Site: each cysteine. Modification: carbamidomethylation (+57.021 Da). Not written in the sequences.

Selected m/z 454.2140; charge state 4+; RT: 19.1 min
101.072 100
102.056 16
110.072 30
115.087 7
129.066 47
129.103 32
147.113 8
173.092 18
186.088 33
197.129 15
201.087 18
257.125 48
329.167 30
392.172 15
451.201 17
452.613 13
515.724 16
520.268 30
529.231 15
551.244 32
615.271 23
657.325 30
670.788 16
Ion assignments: {"a2": 101.07, "E immonium": 102.06, "H immonium": 110.07, "b2": 129.07, "y1-H2O": 129.10, "y1": 147.11, "int(AE-CO)": 173.09, "int(GQ)": 186.09, "int(AE)": 201.09, "b3": 257.13, "y5++": 329.17, "y7++": 451.20, "y8++": 515.72, "y4": 520.27, "y9++": 551.24, "y11++": 615.27, "y5": 657.33, "y12-NH3++": 670.79}
Best hit: AGQLSQGAAEEDHGCRK
Assignment confidence: confident, 99%
Other contenders: none
PTMs: only the fixed ones
Matched intensity: 89%
Cleavages seen: 9 of 16
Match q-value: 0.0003
Protein: C-type mannose receptor 2 (MRC2, F6SEM5)
Protein positions: 476-492
Organism: Equus caballus
Observed mass: 1812.827 Da

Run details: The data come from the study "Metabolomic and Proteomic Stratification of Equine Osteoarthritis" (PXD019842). Source species: Equus caballus. Experimental condition: material: synovial fluid; extract: ProteoMiner depleted. Digested with trypsin. Recorded on Q Exactive.